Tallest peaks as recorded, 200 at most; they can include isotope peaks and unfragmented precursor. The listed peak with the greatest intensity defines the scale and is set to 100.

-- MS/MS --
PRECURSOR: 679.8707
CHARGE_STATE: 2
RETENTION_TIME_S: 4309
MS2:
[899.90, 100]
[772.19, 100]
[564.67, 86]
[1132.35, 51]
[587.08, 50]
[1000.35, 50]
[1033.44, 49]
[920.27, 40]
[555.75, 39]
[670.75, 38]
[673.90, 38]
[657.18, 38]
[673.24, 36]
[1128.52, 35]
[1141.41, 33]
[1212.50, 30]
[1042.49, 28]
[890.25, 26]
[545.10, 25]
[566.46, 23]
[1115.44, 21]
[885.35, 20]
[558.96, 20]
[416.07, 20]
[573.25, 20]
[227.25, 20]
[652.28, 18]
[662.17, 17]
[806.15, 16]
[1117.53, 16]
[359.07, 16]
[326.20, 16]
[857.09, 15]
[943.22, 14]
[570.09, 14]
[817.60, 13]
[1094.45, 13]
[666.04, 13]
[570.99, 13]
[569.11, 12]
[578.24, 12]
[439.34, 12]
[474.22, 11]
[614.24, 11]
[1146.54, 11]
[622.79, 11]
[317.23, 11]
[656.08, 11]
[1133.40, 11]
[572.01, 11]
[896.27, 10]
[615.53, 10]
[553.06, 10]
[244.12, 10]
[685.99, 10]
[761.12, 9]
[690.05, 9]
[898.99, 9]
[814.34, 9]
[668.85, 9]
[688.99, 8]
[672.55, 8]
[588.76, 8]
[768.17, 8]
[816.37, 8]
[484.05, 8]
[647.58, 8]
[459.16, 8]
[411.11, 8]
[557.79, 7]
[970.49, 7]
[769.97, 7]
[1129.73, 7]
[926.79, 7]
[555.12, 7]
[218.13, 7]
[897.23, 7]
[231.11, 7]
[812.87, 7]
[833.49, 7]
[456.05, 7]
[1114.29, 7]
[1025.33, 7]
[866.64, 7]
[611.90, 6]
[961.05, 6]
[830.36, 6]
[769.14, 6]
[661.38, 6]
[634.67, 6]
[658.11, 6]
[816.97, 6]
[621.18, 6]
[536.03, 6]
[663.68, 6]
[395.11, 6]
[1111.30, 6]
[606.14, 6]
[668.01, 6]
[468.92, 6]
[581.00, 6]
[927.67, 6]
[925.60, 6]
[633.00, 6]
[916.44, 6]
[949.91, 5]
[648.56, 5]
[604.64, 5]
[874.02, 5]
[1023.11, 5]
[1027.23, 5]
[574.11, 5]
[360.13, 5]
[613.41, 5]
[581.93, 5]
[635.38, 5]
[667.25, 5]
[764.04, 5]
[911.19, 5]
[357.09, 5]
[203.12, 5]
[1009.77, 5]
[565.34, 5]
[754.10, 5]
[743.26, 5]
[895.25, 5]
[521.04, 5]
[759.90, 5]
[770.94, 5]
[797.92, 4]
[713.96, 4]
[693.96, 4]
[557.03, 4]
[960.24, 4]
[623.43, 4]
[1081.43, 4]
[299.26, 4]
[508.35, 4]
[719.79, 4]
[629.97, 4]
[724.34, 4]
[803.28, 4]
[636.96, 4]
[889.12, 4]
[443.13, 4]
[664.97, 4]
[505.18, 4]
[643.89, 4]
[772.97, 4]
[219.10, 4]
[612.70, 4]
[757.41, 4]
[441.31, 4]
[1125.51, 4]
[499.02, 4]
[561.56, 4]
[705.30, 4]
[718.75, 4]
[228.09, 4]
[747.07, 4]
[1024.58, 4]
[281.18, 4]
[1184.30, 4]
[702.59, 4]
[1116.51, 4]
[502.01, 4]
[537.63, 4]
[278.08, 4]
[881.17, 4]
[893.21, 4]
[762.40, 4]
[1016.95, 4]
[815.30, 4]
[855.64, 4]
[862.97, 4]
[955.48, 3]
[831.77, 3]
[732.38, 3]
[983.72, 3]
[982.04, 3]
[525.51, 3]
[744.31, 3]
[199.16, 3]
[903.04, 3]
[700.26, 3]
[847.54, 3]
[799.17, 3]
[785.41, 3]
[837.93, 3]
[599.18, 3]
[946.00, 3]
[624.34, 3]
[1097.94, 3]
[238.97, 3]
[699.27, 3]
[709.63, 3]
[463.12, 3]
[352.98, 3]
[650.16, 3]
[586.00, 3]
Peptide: MVQDIVQEVVAK
Match confidence: 99%
Also possible: nothing close
Chemical formula: C59H103N15O19S | Calculated monoisotopic mass: 1357.7275 Da | Backbone bonds with an ion: 11 of 11 | Observed mass: 1357.727 Da | Residues the ladder does not order: none
Labelled peaks: b3 (359.07), b3 isotope (360.13), y4 (416.07), b4-H2O (456.05), y5 (545.10), y10^2+ (564.67), b5-H2O (569.11), b5-NH3 (570.09), b5 (587.08), y11^2+ (614.24), precursor-H2O^2+ (670.75), y6 (673.24), y7 (772.19), b7 (814.34), b7 isotope (815.30), y8 (885.35), b8 (943.22), y9 (1000.35), b9-NH3 (1025.33), b9 (1042.49), y10 (1128.52), b10 (1141.41), b11 (1212.50)

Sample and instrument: Protease for the digest: trypsin. Peptides were fragmented with CID and the spectra were recorded on Orbitrap Fusion Lumos. Expect fragment mass errors of up to 0.5 m/z.